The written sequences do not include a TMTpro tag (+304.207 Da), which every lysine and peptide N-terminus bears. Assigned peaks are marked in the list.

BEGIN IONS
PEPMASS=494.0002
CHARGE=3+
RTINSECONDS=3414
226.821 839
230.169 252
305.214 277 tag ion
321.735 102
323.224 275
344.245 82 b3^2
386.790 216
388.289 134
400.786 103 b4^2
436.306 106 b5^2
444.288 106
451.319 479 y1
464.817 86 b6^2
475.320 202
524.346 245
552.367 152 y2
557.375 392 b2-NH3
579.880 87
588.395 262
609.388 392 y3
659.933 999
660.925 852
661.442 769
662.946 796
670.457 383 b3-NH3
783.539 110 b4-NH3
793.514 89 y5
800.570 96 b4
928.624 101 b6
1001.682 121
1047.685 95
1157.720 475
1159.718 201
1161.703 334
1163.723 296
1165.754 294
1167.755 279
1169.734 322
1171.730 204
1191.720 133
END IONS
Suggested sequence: RLILAGTK
Probability correct: 0.99
Elemental formula: C55[13C]14H124N14[15N]4O16
Calculated monoisotopic mass: 1478.9794 Da
Mass error: -0.4 ppm
Intensity explained: 24%
Bond coverage: 5 of 7
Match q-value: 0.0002
Protein: Hydroxymethylglutaryl-CoA lyase (mvaB, Q6MHG9)
Position in protein: 34-41
Organism: Bdellovibrio bacteriovorus
Stretches of unproven order: R1-I3

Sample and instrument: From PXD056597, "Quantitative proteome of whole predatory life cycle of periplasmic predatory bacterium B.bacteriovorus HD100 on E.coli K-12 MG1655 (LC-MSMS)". The sample analysed here came from Bdellovibrio bacteriovorus HD100. Enzymatic digestion was performed using trypsin. Source instrument: Orbitrap Fusion Lumos.